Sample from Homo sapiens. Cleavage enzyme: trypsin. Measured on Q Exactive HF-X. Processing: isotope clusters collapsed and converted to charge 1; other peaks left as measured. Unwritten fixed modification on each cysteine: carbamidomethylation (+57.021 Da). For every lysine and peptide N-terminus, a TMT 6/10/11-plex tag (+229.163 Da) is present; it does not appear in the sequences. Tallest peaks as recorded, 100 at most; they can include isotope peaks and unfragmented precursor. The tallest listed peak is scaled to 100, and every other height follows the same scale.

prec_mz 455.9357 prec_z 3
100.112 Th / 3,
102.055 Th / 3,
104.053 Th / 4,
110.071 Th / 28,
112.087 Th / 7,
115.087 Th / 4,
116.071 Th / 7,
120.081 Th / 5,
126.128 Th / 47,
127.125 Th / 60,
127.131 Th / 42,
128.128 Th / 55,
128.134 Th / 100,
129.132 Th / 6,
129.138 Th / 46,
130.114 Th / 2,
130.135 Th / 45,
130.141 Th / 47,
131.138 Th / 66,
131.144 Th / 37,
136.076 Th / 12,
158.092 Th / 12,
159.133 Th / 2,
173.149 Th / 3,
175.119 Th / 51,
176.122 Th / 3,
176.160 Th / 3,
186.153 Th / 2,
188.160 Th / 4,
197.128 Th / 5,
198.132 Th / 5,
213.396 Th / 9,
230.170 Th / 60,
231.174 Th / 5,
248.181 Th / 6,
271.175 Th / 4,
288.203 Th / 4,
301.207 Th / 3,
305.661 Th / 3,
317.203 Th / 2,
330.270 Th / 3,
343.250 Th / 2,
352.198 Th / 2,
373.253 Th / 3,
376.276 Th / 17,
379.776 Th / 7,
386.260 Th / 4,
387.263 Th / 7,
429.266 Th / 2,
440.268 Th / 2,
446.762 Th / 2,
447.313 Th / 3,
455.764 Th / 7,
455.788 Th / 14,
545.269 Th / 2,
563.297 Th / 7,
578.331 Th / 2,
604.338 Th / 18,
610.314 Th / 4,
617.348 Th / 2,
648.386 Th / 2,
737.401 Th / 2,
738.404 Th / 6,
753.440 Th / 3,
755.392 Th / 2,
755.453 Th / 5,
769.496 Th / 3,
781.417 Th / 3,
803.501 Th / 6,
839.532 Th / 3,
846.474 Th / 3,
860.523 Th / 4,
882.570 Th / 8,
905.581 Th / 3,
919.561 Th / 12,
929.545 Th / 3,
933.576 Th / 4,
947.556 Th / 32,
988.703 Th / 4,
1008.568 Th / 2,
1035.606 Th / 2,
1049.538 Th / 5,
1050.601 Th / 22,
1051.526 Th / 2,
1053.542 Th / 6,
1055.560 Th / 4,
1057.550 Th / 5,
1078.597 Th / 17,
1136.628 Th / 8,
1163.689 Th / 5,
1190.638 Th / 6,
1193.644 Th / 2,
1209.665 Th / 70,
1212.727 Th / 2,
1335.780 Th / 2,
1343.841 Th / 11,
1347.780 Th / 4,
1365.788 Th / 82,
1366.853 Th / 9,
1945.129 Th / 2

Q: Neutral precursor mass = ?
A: Taking the proton mass 1.00728 off the m/z and then multiplying by 3 gives 1364.785 Da.

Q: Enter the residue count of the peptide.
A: Peptide length = 8 residues.

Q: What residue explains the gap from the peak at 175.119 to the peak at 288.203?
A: Observed difference: 113.084. Matching residue: leucine or isoleucine (L/I). Residue mass: 113.084.

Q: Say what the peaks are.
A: 175.12 is y1, 288.20 is y2, 563.30 is y5, 317.20 is b1, 803.50 is b3, 860.52 is b4, 947.56 is b5, 1078.60 is b6, 158.09 is y1-NH3, 271.18 is y2-NH3, 929.55 is b5-H2O, 919.56 is a5, 1050.60 is a6, 1365.79 is parent, 102.06 is imm(E), 104.05 is imm(M), 112.09 is imm(R-NH3), 230.17 is intact tag, 126.13 is reporter ion, 127.13 is reporter ion, 127.13 is reporter ion, 128.13 is reporter ion, 128.13 is reporter ion, 129.13 is reporter ion, 129.14 is reporter ion, 130.14 is reporter ion, 130.14 is reporter ion, 131.14 is reporter ion, 131.14 is reporter ion, 176.12 is y1 isotope, 231.17 is intact tag isotope

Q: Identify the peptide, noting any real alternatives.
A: SKEGSMLR (prob. 0.99)

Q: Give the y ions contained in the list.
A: y1, y2 and y5.